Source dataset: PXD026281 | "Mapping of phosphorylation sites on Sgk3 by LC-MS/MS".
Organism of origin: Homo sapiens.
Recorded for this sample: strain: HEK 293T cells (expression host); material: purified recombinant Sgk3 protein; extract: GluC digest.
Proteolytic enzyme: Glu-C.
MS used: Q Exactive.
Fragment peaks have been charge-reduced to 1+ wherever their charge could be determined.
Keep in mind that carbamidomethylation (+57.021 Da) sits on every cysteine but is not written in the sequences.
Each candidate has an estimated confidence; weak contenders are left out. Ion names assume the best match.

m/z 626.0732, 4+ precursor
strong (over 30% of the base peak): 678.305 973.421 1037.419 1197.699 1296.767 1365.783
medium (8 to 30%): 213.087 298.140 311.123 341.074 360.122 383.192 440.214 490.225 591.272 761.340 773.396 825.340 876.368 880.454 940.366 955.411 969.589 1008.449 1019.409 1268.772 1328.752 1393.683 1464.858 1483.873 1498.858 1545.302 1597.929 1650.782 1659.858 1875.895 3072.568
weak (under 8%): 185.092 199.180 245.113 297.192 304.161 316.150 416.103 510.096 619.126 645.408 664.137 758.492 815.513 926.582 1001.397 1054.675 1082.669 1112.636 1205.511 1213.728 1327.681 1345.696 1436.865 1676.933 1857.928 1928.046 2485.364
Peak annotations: 1037.419 (y9), 1197.699 (b12), 1296.767 (b13), 678.305 (y6), 973.421 (y9-CH4SO), 761.340 (y7-CH4SO), 490.225 (y4), 591.272 (y5), 940.366 (y8), 1464.858 (b15), 1268.772 (a13), 213.087 (PD internal), 1019.409 (y9-H2O), 876.368 (y8-CH4SO), 360.122 (PDM[+15.9949] internal), 383.192 (PGID internal), 825.340 (y7), 969.589 (b10), 1082.669 (b11), 758.492 (b7), 185.092 (PD-CO internal), 304.161 (y2), 1676.933 (b17), 815.513 (b8), 1436.865 (a15), 1205.511 (y11), 645.408 (b6), 1054.675 (a11)
Potential peptides:
1) LAKKGFIGPGIDVPAPDM[+15.9949]STGERE, probability 0.99
Chemical formula: C109H177N29O36S
Calculated monoisotopic mass: 2500.2632 Da
Precursor error: +0.2 ppm
Bonds covered: 14 of 23
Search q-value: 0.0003
Organism: Homo sapiens
Measured neutral mass: 2500.264 Da